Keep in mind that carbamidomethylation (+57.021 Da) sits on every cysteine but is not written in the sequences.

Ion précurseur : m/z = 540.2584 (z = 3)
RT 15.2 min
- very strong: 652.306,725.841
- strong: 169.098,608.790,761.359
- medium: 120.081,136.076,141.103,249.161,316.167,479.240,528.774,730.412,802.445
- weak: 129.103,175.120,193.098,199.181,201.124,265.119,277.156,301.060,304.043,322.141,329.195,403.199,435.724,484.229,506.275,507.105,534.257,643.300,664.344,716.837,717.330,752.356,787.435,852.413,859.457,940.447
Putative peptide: PAFSCVSACGPRPGR
Confidence: confident
Competing matches: nothing close
Modifications: only the fixed ones; Calculated mass: 1617.7504 Da; Error: +1.8 ppm; Matched intensity: 82%; Measured neutral mass: 1617.753 Da; Cleavage: one end was not made by the enzyme; Order not fixed by the main ion series: A8-R12, P13-G14
Peak assignments:
* 725.84 = y13^2
* 652.31 = y12^2
* 761.36 = y14^2
* 169.10 = b2
* 608.79 = y11^2
* 141.10 = a2
* 479.24 = y9^2
* 528.77 = y10^2
* 316.17 = b3
* 120.08 = imm F
* 534.26 = p-H2O^3
* 329.20 = y3
* 403.20 = b4
* 717.33 = y13-NH3^2
* 940.45 = y9-NH3
* 435.72 = y8^2
* 175.12 = y1
* 716.84 = y13-H2O^2
* 643.30 = y12-H2O^2
* 484.23 = y13^3
* 752.36 = y14-H2O^2

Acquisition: Enzymatic digestion was performed using trypsin. For these measurements the instrument was Orbitrap Fusion Lumos and fragmentation was done by HCD.